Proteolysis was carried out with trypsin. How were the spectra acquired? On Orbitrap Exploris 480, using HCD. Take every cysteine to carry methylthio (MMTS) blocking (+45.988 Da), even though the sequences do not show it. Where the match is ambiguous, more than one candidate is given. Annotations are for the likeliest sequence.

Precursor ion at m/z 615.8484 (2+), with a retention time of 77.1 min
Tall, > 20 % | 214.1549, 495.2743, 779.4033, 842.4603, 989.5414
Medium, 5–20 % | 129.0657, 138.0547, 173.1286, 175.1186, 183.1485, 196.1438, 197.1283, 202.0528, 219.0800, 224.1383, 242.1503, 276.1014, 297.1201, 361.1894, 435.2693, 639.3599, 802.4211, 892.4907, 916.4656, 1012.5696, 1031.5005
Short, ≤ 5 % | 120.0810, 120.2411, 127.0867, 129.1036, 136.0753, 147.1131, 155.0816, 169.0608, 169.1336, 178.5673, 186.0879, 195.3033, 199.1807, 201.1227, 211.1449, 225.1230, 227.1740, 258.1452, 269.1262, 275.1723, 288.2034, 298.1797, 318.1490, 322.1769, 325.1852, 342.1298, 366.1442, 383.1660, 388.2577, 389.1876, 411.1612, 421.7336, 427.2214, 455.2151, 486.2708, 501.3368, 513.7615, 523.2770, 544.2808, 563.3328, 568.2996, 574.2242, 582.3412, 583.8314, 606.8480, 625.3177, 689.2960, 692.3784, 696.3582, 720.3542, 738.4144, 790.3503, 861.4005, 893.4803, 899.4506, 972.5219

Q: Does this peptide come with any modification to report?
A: No modification to report.

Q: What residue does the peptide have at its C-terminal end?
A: Arginine, symbol R.

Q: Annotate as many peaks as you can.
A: 120.0810 immonium F, 173.1286 int LS-CO, 175.1186 y1, 183.1485 int IP-CO, 201.1227 int LS, 211.1449 int IP, 214.1549 a2, 224.1383 b2-H2O, 225.1230 b2-NH3, 242.1503 b2, 288.2034 y2, 322.1769 b3-NH3, 427.2214 int PLSE, 435.2693 y3, 486.2708 y8-H2O++, 495.2743 y8++, 563.3328 y4, 606.8480 precursor-H2O++, 692.3784 y5, 779.4033 y6, 892.4907 y7, 972.5219 y8-NH3, 989.5414 y8

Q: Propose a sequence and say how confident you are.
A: QIPLSEQFLR
Reliability: 0.99

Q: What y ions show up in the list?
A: y1, y2, y3, y4, y5, y6, y7 and y8.